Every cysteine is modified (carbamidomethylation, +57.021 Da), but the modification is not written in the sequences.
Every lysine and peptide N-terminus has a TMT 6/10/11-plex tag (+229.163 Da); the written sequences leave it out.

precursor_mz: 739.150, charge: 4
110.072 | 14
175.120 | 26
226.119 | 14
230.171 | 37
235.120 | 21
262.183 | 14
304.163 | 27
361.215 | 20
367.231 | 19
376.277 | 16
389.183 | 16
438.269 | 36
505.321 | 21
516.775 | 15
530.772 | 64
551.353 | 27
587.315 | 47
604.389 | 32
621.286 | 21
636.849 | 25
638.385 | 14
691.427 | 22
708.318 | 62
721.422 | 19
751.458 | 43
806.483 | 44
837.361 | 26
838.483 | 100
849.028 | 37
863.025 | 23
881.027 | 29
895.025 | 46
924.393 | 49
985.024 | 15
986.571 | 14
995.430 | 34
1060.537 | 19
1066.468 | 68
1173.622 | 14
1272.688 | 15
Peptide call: HAISTVM[Oxidation]PLRPINLVAASQ[Deamidated]SSTEER, probability 95%
Monoisotopic mass: 2952.5542 Da
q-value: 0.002
From protein: RNA-binding protein Hfq (hfq, B8FWE3)
Location: 59-83
Order not fixed by the main ion series: T5-M7, P8-L14, S21-E23
Explained peaks:
y1	175.120
y2	304.163
y5	621.286
y6	708.318
y7	837.361
y8	924.393
y9	995.430
y10	1066.468
y18^2+	985.024
b1	367.231
b2	438.269
b3	551.353
b4	638.385
b14^2+	895.025
b5-H2O	721.422
b5-H2O^2+	361.215
internal PLRPIN	691.427
imm(H)	110.072
intact tag	230.171

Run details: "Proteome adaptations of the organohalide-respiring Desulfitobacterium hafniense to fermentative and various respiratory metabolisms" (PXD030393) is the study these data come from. Sample from Desulfitobacterium hafniense DCB-2. The sample: strain: DCB-2; material: cells; extract: OFF-Gel peptide fraction; fraction: 05. Enzyme used for proteolysis: trypsin. These are HCD spectra acquired on Orbitrap Fusion Lumos.